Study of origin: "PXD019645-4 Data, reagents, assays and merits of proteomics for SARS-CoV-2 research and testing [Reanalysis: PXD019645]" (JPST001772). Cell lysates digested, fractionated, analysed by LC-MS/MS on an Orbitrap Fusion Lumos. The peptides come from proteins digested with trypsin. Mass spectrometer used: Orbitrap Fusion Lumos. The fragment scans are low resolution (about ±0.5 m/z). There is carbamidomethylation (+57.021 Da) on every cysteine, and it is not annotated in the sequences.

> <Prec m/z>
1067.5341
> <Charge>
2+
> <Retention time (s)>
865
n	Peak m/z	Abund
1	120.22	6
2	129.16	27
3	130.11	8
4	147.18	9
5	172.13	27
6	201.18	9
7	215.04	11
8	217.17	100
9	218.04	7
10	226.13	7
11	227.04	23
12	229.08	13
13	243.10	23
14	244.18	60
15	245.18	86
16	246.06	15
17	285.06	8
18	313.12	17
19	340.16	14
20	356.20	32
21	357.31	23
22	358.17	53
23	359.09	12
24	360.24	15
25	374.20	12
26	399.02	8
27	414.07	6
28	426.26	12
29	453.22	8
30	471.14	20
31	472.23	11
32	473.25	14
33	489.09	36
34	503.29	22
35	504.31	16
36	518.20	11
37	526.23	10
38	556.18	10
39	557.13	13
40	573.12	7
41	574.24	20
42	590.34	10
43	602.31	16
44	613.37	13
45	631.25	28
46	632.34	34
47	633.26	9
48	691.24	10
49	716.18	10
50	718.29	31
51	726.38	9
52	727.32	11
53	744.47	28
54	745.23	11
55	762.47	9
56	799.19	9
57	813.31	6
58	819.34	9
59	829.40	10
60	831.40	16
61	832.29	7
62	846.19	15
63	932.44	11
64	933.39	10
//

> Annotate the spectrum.
147.18 [y1 +K] | 244.18 [y2 +P] | 357.31 [y3 +L] | 632.34 [y5 +FK] | 245.18 [b2 +ML] | 374.20 [b3 +E] | 489.09 [b4 +D] | 602.31 [b5 +L] | 129.16 [y1-H2O] | 226.13 [y2-H2O] | 744.47 [y6-NH3] | 227.04 [b2-H2O] | 356.20 [b3-H2O] | 471.14 [b4-H2O] | 217.17 [a2] | 574.24 [a5] | 120.22 [immonium F] | 633.26 [y5 M+1]

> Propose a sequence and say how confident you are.
MLEDLEDLTSPEEFKLPK (near certain)

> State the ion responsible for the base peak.
At m/z 217.17: a2, corresponding to the first 2 residues (ML), charge 1+, minus CO.